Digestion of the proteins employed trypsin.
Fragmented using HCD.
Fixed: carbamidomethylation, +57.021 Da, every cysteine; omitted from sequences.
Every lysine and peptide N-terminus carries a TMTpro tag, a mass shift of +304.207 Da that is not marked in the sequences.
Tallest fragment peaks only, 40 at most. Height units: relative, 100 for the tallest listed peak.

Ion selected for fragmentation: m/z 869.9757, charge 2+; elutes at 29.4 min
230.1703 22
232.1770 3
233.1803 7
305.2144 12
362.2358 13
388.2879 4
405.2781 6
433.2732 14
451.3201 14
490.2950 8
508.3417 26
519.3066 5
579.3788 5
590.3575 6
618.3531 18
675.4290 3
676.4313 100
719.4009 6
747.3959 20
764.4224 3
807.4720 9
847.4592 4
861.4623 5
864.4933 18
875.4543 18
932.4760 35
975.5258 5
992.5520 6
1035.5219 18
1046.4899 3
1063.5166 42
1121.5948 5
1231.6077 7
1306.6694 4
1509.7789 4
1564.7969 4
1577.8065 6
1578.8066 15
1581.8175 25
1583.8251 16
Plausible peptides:
  GAGQEQGMPAGK - 99%
Mods: only the fixed ones; Error: +2.3 ppm; Share of listed intensity explained: 79%; Backbone bonds with an ion: 11 of 11; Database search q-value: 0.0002; Observed mass: 1737.937 Da; Order not shown by the fragments: none
Peak labels:
m/z 676.43: y4
m/z 1063.52: b8
m/z 932.48: b7
m/z 508.34: y2
m/z 747.40: b5
m/z 618.35: b4
m/z 875.45: b6
m/z 864.49: y6
m/z 1035.52: a8
m/z 451.32: y1
m/z 433.27: b2
m/z 362.24: b1
m/z 305.21: whole tag
m/z 807.47: y5
m/z 490.30: b3
m/z 1231.61: b10
m/z 992.55: y7
m/z 590.36: a4
m/z 719.40: a5
m/z 405.28: a2
m/z 579.38: y3
m/z 861.46: precursor-17^2
m/z 975.53: y7-17
m/z 1121.59: y8
m/z 847.46: y6-17
m/z 1306.67: y10
m/z 1046.49: b8-17